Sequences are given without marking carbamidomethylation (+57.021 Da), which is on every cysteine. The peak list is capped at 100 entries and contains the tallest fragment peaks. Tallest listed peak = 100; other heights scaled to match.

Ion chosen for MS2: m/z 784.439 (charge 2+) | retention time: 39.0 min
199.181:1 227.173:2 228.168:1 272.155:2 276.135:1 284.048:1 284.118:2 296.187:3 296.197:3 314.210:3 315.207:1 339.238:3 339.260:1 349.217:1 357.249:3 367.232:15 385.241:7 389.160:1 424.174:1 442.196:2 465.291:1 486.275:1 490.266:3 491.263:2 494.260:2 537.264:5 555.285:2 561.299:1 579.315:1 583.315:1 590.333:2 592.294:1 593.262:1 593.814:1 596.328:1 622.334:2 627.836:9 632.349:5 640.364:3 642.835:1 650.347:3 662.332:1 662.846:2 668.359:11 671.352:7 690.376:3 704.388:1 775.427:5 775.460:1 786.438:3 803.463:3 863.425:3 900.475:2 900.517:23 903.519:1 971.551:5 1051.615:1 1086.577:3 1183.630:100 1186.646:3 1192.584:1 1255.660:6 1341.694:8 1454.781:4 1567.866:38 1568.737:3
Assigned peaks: {"y11": 1183.630, "prec": 1567.866, "y8": 900.517, "b4-H2O": 367.232, "b7": 668.359, "y12²⁺": 627.836, "y13": 1341.694, "b4": 385.241, "y13²⁺": 671.352, "y9": 971.551, "prec-H2O²⁺": 775.427, "y14": 1454.781, "y6": 690.376, "y10": 1086.577, "b3": 314.210, "b7-H2O": 650.347, "y7-NH3": 786.438, "a7": 640.364, "b3-H2O": 296.197, "y4": 490.266, "y7": 803.463, "a4": 357.249, "b2": 227.173, "y13-NH3²⁺": 662.846, "internal-PDAPI": 494.260, "y11-H2O²⁺": 583.315, "a2": 199.181, "b6-H2O": 579.315, "y9²⁺": 486.275}
Potential peptides: {"LLSAPDAPITVTVDR": "65%", "LISAPDAPITVTVDR": "35%"}
Observed mass: 1566.863 Da

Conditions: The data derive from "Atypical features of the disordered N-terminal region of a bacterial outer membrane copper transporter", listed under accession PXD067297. The sample was taken from Caulobacter vibrioides NA1000. The sample: strain: NA1000; medium: PYE. Cleavage enzyme: trypsin. The spectra were recorded on timsTOF Pro.